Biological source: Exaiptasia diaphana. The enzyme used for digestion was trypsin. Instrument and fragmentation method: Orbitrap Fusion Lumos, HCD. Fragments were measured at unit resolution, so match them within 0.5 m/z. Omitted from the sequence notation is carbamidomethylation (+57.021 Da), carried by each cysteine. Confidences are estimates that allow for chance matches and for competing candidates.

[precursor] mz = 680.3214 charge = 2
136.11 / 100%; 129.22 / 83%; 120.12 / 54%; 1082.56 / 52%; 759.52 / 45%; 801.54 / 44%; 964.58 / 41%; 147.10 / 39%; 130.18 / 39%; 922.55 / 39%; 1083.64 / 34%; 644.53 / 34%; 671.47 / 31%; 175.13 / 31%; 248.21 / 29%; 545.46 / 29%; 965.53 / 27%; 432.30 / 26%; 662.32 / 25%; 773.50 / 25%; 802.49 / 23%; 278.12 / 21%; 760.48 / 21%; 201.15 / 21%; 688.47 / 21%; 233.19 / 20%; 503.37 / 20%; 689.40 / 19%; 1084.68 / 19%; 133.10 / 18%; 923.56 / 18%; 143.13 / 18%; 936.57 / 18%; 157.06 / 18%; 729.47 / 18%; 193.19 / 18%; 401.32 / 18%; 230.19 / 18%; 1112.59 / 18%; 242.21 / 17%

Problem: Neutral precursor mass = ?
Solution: The neutral mass is 1358.628 Da, from (m/z − 1.00728) × 2.

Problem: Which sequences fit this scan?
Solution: YNCYDVLGVTR
Assignment confidence: secure
Also possible: -

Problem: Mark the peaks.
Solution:
157.06	y(1)-H2O
175.13	y(1)
278.12	b(2)
432.30	y(4)
545.46	y(5)
644.53	y(6)
671.47	precursor-H2O++
759.52	y(7)
760.48	y(7) 13C
922.55	y(8)
923.56	y(8) 13C
1082.56	y(9)
1083.64	y(9) 13C

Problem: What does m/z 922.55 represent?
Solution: Peak at m/z 922.55, assigned y(8): the last 8 residues (YDVLGVTR), charge 1+.